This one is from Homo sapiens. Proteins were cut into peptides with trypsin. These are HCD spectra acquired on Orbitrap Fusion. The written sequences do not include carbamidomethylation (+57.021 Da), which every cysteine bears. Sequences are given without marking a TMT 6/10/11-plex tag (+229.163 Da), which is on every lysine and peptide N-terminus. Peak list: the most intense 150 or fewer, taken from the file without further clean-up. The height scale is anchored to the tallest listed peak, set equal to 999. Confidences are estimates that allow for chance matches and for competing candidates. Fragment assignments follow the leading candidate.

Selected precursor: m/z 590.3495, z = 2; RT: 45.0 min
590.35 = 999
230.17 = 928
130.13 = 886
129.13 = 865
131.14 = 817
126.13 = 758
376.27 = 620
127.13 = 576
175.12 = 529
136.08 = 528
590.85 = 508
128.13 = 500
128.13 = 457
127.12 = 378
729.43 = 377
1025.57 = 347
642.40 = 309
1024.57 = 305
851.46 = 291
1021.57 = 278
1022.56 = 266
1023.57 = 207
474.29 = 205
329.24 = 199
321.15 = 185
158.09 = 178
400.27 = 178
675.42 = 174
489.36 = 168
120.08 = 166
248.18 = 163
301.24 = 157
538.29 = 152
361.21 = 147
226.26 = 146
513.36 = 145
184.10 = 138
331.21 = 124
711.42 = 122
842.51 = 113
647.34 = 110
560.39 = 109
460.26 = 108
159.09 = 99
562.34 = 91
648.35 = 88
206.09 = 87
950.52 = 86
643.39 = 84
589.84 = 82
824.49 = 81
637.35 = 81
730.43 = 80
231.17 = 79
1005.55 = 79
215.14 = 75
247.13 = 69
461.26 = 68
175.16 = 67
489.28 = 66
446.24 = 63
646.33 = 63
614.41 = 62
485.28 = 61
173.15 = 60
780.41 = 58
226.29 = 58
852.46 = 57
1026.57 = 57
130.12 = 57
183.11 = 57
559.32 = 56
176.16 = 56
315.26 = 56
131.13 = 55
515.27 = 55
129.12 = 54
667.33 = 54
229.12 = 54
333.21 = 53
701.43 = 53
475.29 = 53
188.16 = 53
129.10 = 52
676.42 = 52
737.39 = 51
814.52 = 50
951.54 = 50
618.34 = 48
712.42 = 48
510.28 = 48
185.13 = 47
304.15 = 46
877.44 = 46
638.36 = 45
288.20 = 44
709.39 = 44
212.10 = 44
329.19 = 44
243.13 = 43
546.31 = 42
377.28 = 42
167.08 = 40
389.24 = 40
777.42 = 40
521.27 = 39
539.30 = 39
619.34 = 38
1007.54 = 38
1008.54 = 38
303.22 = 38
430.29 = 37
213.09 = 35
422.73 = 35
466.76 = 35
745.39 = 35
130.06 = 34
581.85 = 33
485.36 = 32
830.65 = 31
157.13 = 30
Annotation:
* 590.35 = precursor^2
* 230.17 = cleaved tag
* 130.13 = tag reporter
* 129.13 = tag reporter
* 131.14 = tag reporter
* 126.13 = tag reporter
* 127.13 = tag reporter
* 175.12 = y1
* 136.08 = Y immonium
* 590.85 = precursor^2 isotope
* 128.13 = tag reporter
* 128.13 = tag reporter
* 127.12 = tag reporter
* 729.43 = b5
* 642.40 = b4
* 851.46 = y7
* 329.24 = b1
* 321.15 = y2-17
* 158.09 = y1-17
* 400.27 = b2
* 301.24 = a1
* 538.29 = y4
* 513.36 = b3
* 711.42 = b5-18
* 842.51 = b6
* 824.49 = b6-18
* 231.17 = cleaved tag isotope
* 614.41 = a4
* 780.41 = y6
* 852.46 = y7 isotope
* 667.33 = y5
* 814.52 = a6
* 712.42 = b5-18 isotope
* 521.27 = y4-17
* 539.30 = y4 isotope
* 485.36 = a3
Proposed sequence: VALESLYR, probability 99%
Modified residues: only the fixed ones; Chemical formula: C51[13C]4H91N12[15N]O15; Calculated mass: 1178.6862 Da; Share of listed intensity explained: 61%; Cleavages seen: 7 of 7; Observed mass: 1178.684 Da; Order taken from the database: none